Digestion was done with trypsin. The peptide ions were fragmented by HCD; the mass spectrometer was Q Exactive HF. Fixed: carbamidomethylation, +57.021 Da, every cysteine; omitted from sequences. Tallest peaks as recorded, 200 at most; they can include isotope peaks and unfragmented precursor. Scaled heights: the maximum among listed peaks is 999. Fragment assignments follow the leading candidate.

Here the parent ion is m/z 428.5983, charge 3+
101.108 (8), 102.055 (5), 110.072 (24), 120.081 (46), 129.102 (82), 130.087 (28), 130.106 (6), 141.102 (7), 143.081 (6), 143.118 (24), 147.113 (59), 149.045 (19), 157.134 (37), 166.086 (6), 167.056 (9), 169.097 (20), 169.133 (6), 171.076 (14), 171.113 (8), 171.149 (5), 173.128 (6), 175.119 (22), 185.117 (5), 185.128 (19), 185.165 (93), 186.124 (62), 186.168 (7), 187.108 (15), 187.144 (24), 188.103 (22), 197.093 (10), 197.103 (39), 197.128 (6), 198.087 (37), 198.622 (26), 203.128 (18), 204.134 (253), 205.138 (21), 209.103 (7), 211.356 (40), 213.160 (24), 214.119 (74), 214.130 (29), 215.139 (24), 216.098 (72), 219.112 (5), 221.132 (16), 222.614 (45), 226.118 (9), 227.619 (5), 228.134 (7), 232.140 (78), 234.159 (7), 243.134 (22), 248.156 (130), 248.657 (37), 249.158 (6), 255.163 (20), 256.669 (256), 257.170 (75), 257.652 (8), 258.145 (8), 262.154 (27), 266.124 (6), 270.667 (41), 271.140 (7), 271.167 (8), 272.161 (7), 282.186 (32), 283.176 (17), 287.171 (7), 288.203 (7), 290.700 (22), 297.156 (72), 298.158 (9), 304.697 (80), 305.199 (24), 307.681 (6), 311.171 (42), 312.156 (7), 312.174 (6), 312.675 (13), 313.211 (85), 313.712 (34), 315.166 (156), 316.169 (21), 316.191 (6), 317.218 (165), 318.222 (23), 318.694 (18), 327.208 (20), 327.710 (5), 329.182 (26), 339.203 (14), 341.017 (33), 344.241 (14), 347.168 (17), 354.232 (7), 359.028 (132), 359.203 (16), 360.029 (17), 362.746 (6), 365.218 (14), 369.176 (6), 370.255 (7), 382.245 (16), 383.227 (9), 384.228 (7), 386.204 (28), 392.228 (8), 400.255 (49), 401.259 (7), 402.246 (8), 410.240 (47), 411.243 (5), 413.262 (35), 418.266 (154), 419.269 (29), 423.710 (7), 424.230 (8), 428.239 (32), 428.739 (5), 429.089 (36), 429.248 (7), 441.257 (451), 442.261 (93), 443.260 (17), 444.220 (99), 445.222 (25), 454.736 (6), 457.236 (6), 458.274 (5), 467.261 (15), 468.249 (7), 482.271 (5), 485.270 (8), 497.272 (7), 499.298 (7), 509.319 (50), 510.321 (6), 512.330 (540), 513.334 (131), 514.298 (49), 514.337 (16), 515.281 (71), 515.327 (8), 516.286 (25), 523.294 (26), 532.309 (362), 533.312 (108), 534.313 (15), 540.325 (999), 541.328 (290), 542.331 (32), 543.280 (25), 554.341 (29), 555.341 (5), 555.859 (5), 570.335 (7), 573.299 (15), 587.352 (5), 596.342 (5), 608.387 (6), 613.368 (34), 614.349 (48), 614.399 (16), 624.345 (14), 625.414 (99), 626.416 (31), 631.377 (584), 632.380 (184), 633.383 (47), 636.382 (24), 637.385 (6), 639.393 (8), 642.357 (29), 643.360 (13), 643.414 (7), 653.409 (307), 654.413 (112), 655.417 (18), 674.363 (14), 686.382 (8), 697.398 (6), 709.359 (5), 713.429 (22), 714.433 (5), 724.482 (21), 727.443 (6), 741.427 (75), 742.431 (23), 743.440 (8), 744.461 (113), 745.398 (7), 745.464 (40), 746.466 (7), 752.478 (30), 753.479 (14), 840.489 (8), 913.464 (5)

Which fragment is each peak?
y1 (147.113), y2 (204.134), y3 (317.218), y4 (418.266), y5 (532.309), y6 (631.377), y6^2+ (316.191), y7 (744.461), b2 (214.130), b4 (441.257), b4^2+ (221.132), b5 (540.325), b5^2+ (270.667), b6 (653.409), b7 (752.478), y1-H2O (129.102), y1-NH3 (130.087), y2-H2O (186.124), y2-NH3 (187.108), y4-H2O (400.255), y5-H2O (514.298), y5-NH3 (515.281), y5-H2O^2+ (257.652), y5-NH3^2+ (258.145), y6-H2O (613.368), y6-NH3 (614.349), y6-NH3^2+ (307.681), y8-H2O^2+ (413.262), b2-NH3 (197.103), b4-NH3 (424.230), b5-NH3 (523.294), b5-NH3^2+ (262.154), b6-NH3 (636.382), b6-NH3^2+ (318.694), a5 (512.330), a6 (625.414), a7 (724.482), internal-LG-CO (143.118), internal-LG (171.113), internal-VL-CO (185.165), internal-TL-CO (187.144), internal-NT-CO (188.103), internal-TL-H2O (197.128), internal-NT-H2O (198.087), internal-VL (213.160), internal-NV (214.119), internal-TL (215.139), internal-NT (216.098), internal-LN (228.134), internal-TLG (272.161), internal-VNT-H2O (297.156), internal-NTL-H2O (311.171), internal-VNT (315.166), internal-NTL (329.182), internal-NTLG (386.204), K immonium (101.108), y1-H2O iso1 (130.106), internal-VL-CO iso1 (186.168), y2 iso1 (205.138), b5^2+ iso1 (271.167), internal-VNT-H2O iso1 (298.158), internal-NTL-H2O iso1 (312.174), internal-VNT iso1 (316.169), y3 iso1 (318.222), y4-H2O iso1 (401.259), y4 iso1 (419.269), b4 iso1 (442.261), b4 iso2 (443.260), a5 iso1 (513.334), a5 iso2 (514.337), y5-NH3 iso1 (516.286), y5 iso1 (533.312), y5 iso2 (534.313), b5 iso1 (541.328), b5 iso2 (542.331), a6 iso1 (626.416), y6 iso1 (632.380), y6 iso2 (633.383), b6-NH3 iso1 (637.385), b6 iso1 (654.413), b6 iso2 (655.417), y7 iso1 (745.464), y7 iso2 (746.466), b7 iso1 (753.479)

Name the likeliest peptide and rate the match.
GRLNVLVNTLGK
Est. probability: 0.99

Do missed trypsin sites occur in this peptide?
Yes: after R2 (1 in all).

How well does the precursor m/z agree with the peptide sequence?
The error is +0.7 ppm, given a calculated m/z of 428.5980.

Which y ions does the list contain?
y1, y2, y3, y4, y5, y6 and y7.

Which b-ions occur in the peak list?
b2, b4, b5, b6 and b7.